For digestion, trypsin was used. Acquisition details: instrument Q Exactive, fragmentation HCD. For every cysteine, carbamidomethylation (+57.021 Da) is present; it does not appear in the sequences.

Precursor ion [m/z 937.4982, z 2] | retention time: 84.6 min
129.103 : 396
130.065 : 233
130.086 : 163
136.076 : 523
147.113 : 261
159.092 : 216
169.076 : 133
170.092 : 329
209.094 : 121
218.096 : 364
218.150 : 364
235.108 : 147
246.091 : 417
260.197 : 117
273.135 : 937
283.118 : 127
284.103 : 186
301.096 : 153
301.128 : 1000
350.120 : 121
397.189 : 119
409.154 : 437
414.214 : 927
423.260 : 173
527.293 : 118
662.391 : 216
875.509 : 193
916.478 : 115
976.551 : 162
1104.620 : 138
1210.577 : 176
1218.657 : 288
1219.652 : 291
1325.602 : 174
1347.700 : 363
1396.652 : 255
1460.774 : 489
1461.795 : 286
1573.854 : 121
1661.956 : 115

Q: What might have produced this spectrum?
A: {"NWILENQTGRPSFIAK": 0.99}

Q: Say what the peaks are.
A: 301.128 -> b2, 273.135 -> a2, 414.214 -> b3, 1460.774 -> y13, 129.103 -> y1-H2O, 218.150 -> y2, 1347.700 -> y12, 1219.652 -> y11+i, 1218.657 -> y11, 147.113 -> y1, 159.092 -> Imm-W, 662.391 -> y6, 875.509 -> y8, 284.103 -> b2-NH3, 130.086 -> y1-NH3, 976.551 -> y9, 235.108 -> int. SF, 1104.620 -> y10, 283.118 -> b2-H2O, 1573.854 -> y14, 397.189 -> b3-NH3, 527.293 -> b4

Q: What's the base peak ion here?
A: Peak m/z 301.128 -> b2: the first 2 residues (NW), charge 1+.

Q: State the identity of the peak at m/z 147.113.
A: The signal at m/z 147.113 corresponds to y1, namely the last residue (K), charge 1+.

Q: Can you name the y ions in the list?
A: y1, y2, y6, y8, y9, y10, y11, y12, y13 and y14.